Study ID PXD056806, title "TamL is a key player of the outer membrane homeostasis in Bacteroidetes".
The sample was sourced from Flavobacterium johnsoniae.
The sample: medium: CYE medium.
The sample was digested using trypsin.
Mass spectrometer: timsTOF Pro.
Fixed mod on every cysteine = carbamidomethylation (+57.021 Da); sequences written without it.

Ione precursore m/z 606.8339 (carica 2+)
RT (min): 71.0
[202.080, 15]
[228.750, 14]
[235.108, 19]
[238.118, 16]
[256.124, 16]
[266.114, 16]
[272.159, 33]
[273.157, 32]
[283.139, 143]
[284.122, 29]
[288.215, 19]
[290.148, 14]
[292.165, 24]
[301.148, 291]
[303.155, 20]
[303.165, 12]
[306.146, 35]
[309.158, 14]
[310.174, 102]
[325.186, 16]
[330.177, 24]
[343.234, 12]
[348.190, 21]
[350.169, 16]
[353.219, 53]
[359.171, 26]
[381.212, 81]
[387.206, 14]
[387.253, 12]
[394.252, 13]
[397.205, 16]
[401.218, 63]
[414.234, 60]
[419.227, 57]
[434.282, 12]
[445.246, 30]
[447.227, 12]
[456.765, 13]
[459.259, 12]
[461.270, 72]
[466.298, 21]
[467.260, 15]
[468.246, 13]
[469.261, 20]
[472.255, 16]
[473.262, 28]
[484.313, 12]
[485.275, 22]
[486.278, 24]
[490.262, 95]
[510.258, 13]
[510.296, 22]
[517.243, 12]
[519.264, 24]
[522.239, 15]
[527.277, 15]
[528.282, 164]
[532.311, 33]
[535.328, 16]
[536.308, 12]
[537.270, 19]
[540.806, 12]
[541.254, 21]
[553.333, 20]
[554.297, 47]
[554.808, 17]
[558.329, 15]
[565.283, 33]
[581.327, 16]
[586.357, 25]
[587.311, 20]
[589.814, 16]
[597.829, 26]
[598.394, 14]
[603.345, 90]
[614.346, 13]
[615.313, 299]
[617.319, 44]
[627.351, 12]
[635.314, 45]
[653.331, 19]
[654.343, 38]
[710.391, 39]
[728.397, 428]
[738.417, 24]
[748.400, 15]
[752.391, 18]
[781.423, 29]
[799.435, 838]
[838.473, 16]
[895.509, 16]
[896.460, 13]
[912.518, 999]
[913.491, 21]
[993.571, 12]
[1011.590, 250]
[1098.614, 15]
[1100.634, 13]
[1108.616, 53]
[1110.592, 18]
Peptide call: NSVLALSFAYK, near certain, 99%
Cleavages seen: 9 of 10
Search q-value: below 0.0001
Protein match: Outer membrane protein beta-barrel domain-containing protein (Fjoh_0125, A5FNR0)
Residues: 183-193
Species: Flavobacterium johnsoniae
Neutral mass: 1211.653 Da
Annotation: 202.080 is b2 | 235.108 is int. SF | 272.159 is int. ALS | 273.157 is a3 | 283.139 is b3-H2O | 284.122 is b3-NH3 | 292.165 is y2-H2O | 301.148 is b3 | 306.146 is int. SFA | 310.174 is y2 | 348.190 is int. LSF | 381.212 is y3 | 397.205 is b4-NH3 | 414.234 is b4 | 419.227 is int. ALSF | 456.765 is y8^2+ | 467.260 is b5-H2O | 468.246 is b5-NH3 | 485.275 is b5 | 528.282 is y4 | 540.806 is y10-H2O^2+ | 581.327 is b6-NH3 | 597.829 is parent-H2O^2+ | 615.313 is y5 | 710.391 is y6-H2O | 728.397 is y6 | 781.423 is y7-H2O | 799.435 is y7 | 912.518 is y8 | 993.571 is y9-H2O | 1011.590 is y9 | 1098.614 is y10